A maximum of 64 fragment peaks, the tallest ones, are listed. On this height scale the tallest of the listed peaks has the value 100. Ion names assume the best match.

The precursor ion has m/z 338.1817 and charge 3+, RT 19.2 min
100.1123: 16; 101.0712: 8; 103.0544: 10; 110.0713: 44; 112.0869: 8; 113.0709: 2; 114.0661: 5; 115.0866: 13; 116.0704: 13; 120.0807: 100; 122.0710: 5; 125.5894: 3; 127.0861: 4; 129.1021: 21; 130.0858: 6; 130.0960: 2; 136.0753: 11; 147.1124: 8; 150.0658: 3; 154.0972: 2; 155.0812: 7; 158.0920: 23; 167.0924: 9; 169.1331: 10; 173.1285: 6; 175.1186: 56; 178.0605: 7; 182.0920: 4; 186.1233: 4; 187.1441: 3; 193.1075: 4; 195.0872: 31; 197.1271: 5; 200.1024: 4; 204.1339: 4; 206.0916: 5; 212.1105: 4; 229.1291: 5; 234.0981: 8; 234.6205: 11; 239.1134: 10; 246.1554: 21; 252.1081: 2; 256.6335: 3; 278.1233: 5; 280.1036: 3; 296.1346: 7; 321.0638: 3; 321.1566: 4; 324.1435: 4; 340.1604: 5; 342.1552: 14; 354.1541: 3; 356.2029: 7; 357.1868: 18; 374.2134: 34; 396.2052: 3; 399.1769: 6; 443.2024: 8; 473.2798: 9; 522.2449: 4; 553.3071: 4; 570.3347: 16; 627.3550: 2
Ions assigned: y_1+ +R at 175.1186, y_2+ +A at 246.1554, y_3+ +Q at 374.2134, y_4+ +V at 473.2798, y_5+ +P at 570.3347, b_3+ +FGH at 342.1552, b_4+ +T at 443.2024, y_1-NH3+ at 158.0920, y_2-NH3+ at 229.1291, y_3-H2O+ at 356.2029, y_3-NH3+ at 357.1868, y_5-NH3+ at 553.3071, b_3-H2O+ at 324.1435, b_5-H2O+ at 522.2449, int(GH-CO) at 167.0924, int(PV-CO) at 169.1331, int(GH) at 195.0872, int(PV) at 197.1271, int(QA) at 200.1024, int(HT) at 239.1134, int(GHT-H2O) at 278.1233, int(GHT) at 296.1346, imm. Q at 101.0712, imm. H at 110.0713, imm. R-NH3 at 112.0869, imm. F at 120.0807
Best match: FGHTPVQAR
Match probability: 0.99
Formula: C45H69N15O12
Monoisotopic mass: 1011.5250 Da
Precursor mass error: -1.7 ppm
Protein: Pantetheine hydrolase VNN2 (VNN2, O95498)
Protein positions: 116-124
Residues whose order the peaks leave open: F1-H3

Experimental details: Species listed for the study: Mycobacterium tuberculosis and Homo sapiens. Sample details: extract: FASP tryptic digest. Proteins were digested with trypsin. MS2 spectra: HCD, acquired on Q Exactive.